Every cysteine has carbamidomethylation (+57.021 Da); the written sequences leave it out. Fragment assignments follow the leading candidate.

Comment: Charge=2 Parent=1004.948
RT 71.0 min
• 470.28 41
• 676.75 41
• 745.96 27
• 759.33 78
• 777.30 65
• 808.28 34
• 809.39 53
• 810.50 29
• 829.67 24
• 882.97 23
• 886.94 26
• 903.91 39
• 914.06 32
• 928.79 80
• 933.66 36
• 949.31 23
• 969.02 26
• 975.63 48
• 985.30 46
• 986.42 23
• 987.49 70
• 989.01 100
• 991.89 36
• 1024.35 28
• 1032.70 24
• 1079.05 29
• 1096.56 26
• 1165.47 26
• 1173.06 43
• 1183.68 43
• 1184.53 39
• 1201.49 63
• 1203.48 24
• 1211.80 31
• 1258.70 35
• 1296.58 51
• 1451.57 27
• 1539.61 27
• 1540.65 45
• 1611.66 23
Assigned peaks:
  470.28 y4+
  808.28 y8+
  1024.35 y10+
  1451.57 y15+
  1611.66 y16+
  985.30 b11+
  1201.49 b13+
  1258.70 b14+
  1539.61 b17+
  809.39 b9-H2O+
  810.50 b9-H2O+ isotope
  986.42 b11+ isotope
Best candidate: GGPDACGVISATDGPLAPCHG
Probability correct: 0.90
Mods: only the fixed ones
Formula: C82H129N25O30S2
Matched intensity: 27%
Bond coverage: 6 of 20
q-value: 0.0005
Species: Homo sapiens
Precursor neutral mass: 2007.881 Da
Specificity: one end was not made by the enzyme

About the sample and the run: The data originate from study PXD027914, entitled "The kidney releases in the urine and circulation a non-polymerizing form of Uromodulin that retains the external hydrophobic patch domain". The sample was sourced from Homo sapiens. Sample conditions: method: Orbitrap Fusion Lumos, chymotrypsin digest, CID. The protein sample was treated with chymotrypsin for digestion. Note that fragmentation was by CID. Expect fragment mass errors of up to 0.5 m/z.